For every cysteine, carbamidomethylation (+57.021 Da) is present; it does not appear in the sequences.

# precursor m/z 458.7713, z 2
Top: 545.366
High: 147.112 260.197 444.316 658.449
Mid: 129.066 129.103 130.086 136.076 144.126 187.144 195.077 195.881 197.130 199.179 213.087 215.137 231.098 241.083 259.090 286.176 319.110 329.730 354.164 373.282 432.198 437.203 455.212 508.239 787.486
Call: EELTAILK (prob. 99%)
Formula: C41H73N9O14 | Theoretical neutral mass: 915.5277 Da | Share of listed intensity explained: 80% | Backbone bonds with an ion: 7 of 7 | Protein match: Chromodomain-helicase-DNA-binding protein 2 (CHD2, O14647) | Position in protein: 966-973 | Species: Homo sapiens | Order not fixed by the main ion series: none
Peak identities: 147.112 y1 | 260.197 y2 | 373.282 y3 | 444.316 y4 | 545.366 y5 | 658.449 y6 | 329.730 y6^2+ | 787.486 y7 | 259.090 b2 | 129.103 y1-H2O | 130.086 y1-NH3 | 241.083 b2-H2O | 354.164 b3-H2O | 455.212 b4-H2O | 231.098 a2 | 187.144 internal LT-CO | 197.130 internal LT-H2O | 215.137 internal LT | 286.176 internal LTA

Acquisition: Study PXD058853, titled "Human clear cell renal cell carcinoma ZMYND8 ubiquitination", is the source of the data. Sample: Homo sapiens. Experimental condition: strain: HEK293T; material: cell lysate immunoprecipitate; genotype: overexpression of tagged ZMYND8, ubiquitin and SPOP. Proteins were cut into peptides with trypsin. The instrument in this experiment was LTQ Orbitrap Elite. The peak lists were processed by MaxQuant, which moves fragments of known charge to their 1+ m/z.